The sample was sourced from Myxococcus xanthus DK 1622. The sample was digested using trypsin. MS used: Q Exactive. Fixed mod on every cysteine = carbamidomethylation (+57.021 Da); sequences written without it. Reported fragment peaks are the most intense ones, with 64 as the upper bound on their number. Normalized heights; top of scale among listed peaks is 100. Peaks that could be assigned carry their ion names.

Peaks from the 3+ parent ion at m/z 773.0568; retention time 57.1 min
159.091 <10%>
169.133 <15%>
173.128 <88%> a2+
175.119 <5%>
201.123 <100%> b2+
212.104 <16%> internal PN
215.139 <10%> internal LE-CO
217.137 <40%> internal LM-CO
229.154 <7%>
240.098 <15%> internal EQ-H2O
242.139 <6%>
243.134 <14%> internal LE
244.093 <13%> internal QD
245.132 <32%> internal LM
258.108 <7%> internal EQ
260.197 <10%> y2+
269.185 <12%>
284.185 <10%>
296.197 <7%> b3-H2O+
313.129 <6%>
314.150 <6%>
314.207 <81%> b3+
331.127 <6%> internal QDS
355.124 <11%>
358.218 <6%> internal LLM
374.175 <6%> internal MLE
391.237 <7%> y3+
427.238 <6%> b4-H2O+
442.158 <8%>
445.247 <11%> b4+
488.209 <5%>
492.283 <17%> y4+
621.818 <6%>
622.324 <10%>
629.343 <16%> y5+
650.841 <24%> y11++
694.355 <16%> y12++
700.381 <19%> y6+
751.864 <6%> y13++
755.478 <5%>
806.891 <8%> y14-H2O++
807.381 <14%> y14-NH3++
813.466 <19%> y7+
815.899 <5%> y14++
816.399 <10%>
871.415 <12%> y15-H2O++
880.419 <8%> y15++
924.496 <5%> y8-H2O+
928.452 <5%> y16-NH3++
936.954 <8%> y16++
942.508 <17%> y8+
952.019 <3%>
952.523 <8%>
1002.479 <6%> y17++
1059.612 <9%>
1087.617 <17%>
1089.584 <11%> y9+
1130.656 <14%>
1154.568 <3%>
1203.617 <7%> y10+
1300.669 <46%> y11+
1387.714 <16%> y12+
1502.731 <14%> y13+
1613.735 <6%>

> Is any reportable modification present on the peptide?
Modifications to report: none.

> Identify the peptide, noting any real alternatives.
  SLLMLEQDSPNFELAHTMLK, 0.99

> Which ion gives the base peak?
It is b2+ at m/z 201.123: the first 2 residues (SL), charge 1+.

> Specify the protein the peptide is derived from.
Tetratricopeptide repeat protein (MXAN_5319, Q1D1K3), residues 525 to 544.

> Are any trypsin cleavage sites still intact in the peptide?
Zero missed sites.